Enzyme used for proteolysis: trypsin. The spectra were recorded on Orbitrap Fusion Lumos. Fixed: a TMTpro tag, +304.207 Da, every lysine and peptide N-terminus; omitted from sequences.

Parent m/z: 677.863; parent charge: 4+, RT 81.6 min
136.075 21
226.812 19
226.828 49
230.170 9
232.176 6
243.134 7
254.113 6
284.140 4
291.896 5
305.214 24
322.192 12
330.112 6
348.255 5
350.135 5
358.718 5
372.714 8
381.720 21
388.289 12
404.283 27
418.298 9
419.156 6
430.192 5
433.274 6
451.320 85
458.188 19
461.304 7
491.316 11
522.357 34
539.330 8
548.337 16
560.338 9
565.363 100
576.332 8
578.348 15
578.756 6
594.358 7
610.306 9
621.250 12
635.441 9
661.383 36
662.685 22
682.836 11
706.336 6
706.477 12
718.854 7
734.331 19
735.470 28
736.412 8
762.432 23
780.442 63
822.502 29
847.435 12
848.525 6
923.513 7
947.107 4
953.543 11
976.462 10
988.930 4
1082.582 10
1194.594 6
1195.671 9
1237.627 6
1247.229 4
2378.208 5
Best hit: VSSTTPSSGEYLLEMSGINK (99%)
Modifications: only the fixed ones
Formula: C105[13C]14H196N24[15N]4O40S
Theoretical neutral mass: 2707.4235 Da
Explained intensity: 58%
Cleavages seen: 12 of 19
Explained peaks: y2 565.363, y1 451.320, b5 780.442, b4-H2O 661.383, y5 822.502, y4 735.470, b1 404.283, tag ion 305.214, b5-H2O 762.432, Y immonium 136.075, PSSGE internal 458.188, y2-NH3 548.337, b3 578.348, PSSGEY internal 621.250, b2 491.316, y6 953.543, y7 1082.582, y8 1195.671, b3-H2O 560.338, y10++ 736.412, LE internal 243.134, b10 1237.627, GEY internal 350.135